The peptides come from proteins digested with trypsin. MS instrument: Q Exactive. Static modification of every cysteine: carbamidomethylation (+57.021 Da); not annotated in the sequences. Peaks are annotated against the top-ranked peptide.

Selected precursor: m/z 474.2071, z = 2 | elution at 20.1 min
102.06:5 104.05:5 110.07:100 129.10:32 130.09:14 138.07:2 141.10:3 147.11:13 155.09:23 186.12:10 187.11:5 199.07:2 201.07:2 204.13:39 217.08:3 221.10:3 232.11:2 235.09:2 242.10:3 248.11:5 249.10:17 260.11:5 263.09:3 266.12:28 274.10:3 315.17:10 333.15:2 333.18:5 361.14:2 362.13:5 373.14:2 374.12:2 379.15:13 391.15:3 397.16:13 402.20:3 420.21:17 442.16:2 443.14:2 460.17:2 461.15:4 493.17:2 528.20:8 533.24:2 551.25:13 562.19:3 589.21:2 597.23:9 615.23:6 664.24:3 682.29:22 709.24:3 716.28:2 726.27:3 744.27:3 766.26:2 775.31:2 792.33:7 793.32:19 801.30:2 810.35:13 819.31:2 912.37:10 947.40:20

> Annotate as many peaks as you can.
y1 147.11 | y2 204.13 | y3 333.18 | y4 420.21 | y5 551.25 | y6 682.29 | y7 810.35 | b2 266.12 | b3 397.16 | b4 528.20 | b5 615.23 | b6 744.27 | b7 801.30 | y1-H2O 129.10 | y1-NH3 130.09 | y2-H2O 186.12 | y2-NH3 187.11 | y3-H2O 315.17 | y4-H2O 402.20 | y5-H2O 533.24 | y7-H2O 792.33 | y7-NH3 793.32 | b2-H2O 248.11 | b2-NH3 249.10 | b3-H2O 379.15 | b5-H2O 597.23 | b6-H2O 726.27 | a6 716.28 | precursor 947.40 | int SE-H2O 199.07 | int SE 217.08 | int QM-CO 232.11 | int MM-CO 235.09 | int QM 260.11 | int MM 263.09 | int SEG 274.10 | int QMM 391.15 | imm. E 102.06 | imm. M 104.05 | imm. H 110.07

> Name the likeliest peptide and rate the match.
HQMMSEGK - almost certain, 99%

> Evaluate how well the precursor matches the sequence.
From the calculated m/z, 474.2073, an error of -0.4 ppm follows.